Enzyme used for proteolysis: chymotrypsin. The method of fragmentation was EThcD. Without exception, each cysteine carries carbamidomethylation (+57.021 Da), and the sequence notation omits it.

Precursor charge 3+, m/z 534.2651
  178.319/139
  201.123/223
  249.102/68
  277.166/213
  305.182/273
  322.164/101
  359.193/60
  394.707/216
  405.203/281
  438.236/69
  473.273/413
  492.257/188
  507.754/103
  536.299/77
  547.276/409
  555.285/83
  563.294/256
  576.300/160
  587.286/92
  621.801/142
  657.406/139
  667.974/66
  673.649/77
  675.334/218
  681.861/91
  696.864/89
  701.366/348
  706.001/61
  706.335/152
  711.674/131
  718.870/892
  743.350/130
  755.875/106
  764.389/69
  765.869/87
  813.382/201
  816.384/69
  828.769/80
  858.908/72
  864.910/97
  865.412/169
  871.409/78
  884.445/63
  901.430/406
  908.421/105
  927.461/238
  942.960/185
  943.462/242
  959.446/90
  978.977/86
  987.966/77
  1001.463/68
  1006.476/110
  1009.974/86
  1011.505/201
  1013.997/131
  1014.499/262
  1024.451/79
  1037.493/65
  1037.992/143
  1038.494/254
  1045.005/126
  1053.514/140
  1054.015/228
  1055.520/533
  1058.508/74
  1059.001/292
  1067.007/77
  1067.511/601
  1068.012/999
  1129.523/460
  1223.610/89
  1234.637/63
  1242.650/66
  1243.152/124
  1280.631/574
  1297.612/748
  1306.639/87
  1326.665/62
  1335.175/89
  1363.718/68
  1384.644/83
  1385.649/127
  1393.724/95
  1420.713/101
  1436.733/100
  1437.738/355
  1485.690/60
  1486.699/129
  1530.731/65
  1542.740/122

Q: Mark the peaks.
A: 492.257 is y4, 563.294 is y5 +A, 394.707 is y7^2 +PQ, 1014.499 is y9 +PE, 507.754 is y9^2, 621.801 is y11^2 +PM, 322.164 is z2 +RY, 547.276 is z5 +APG, 675.334 is z6 +Q, 901.430 is z8 +EP, 1129.523 is z10 +MP, 1297.612 is z12 +AP, 1384.644 is z13 +S, 1485.690 is z14 +T, 743.350 is z14^2, 201.123 is b2 +VT, 359.193 is b4 +SA, 587.286 is b6 +PM, 813.382 is b8 +PE, 1038.494 is b10 +PQ, 305.182 is c3 +VTS, 473.273 is c5 +AP, 701.366 is c7 +MP, 927.461 is c9 +EP, 1055.520 is c10 +Q, 1223.610 is c12 +AP, 1280.631 is c13 +G, 1436.733 is c14 +R, 718.870 is c14^2, 1385.649 is z13+H, 1486.699 is z14+H, 438.236 is b5-H2O

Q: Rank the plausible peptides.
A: VTSAPMPEPQAPGRY, 0.99

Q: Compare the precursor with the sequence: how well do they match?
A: Error in ppm: +1.2 (calculated m/z 534.2645).